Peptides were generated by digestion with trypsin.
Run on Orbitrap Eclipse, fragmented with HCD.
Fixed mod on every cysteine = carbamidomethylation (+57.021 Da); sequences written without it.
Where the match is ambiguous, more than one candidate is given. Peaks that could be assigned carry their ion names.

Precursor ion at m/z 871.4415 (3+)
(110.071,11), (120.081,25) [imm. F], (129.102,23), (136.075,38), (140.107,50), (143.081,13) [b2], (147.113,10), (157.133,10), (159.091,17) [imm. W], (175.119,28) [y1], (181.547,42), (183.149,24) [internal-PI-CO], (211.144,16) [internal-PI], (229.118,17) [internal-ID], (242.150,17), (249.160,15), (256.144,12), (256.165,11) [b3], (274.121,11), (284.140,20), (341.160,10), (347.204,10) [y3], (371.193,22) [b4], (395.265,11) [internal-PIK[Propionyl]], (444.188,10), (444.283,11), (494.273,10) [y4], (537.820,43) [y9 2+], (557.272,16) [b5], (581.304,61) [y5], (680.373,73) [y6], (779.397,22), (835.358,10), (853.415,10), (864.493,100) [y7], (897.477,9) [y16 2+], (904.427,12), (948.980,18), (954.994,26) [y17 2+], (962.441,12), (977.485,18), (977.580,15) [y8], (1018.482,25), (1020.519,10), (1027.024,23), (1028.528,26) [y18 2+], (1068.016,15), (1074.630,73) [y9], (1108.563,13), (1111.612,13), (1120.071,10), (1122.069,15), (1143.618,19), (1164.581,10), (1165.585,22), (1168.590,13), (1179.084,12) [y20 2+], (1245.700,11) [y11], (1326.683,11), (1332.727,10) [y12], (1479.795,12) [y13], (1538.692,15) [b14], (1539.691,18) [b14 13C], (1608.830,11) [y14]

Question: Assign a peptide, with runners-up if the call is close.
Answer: AAIDWFDGKEFSGNPIK[Propionyl]VSFATR
Confidence in the match: 90%

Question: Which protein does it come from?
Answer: RNA-binding protein FUS (FUS, P35637, Homo sapiens), residues 349 to 371.

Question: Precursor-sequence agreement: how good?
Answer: The m/z calculates to 871.4430, so the error is -1.7 ppm.

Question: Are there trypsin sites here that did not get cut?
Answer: 1 found, after K9.

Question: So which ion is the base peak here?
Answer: That's y7 at m/z 864.493, in other words the last 7 residues (KVSFATR), charge 1+.